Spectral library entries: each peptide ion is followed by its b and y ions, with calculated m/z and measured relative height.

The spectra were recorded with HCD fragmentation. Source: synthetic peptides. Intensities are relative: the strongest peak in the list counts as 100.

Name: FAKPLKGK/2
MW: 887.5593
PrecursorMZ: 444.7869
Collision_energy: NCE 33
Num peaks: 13
147.113 9 y1
204.134 22 y2
219.113 9 b2
271.687 4 y5^2
332.229 24 y3
335.734 12 y6^2
347.208 1 b3
371.253 3 y7^2
444.261 4 b4
542.366 100 y5
557.345 2 b5
670.461 23 y6
741.498 12 y7

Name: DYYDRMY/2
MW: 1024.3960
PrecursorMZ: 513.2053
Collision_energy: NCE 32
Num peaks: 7
182.081 19 y1
279.098 8 b2
313.122 1 y2
469.223 15 y3
584.250 38 y4
713.289 5 b5
747.313 100 y5

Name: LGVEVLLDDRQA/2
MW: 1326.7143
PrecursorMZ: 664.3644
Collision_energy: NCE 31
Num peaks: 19
171.113 12 b2
218.114 2 y2
270.181 23 b3
374.215 12 y3
399.224 39 b4
415.722 1 y7^2
465.256 1 y8^2
489.242 34 y4
498.292 23 b5
604.269 50 y5
611.376 11 b6
717.353 80 y6
724.460 2 b7
830.437 100 y7
929.505 49 y8
1058.548 38 y9
1110.615 2 b10
1157.616 3 y10
1214.638 10 y11